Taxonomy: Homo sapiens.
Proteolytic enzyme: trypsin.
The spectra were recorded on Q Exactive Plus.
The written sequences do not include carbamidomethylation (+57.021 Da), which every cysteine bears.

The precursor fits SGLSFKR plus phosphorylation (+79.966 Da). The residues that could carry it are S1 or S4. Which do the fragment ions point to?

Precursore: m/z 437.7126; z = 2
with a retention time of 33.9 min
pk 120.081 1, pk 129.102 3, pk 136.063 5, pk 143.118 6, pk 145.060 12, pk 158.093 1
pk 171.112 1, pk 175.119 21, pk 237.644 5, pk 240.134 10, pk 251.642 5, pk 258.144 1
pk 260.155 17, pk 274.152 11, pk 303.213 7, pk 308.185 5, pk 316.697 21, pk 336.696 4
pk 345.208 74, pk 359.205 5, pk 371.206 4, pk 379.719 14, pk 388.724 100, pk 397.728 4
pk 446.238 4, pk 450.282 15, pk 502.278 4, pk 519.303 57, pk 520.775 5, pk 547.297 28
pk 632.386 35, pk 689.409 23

With the modification on S4 there is a fit to b2+ at 145.060 and b3+ at 258.144; with it on S1 there is not. Modified at S4: SGLS[Phospho]FKR.

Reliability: secure, 99%
Identified fragments:
- imm(F), 120.08
- int. GL-CO, 143.12
- b2+, 145.06
- y1-NH3+, 158.09
- int. GL, 171.11
- y1+, 175.12
- b3-H2O+, 240.13
- b3+, 258.14
- y4-H3PO4++, 260.16
- y2+, 303.21
- y5-H3PO4++, 316.70
- y6-H3PO4++, 345.21
- p-H3PO4++, 388.72
- y3+, 450.28
- y4-H3PO4+, 519.30
- y5-H3PO4+, 632.39
- y6-H3PO4+, 689.41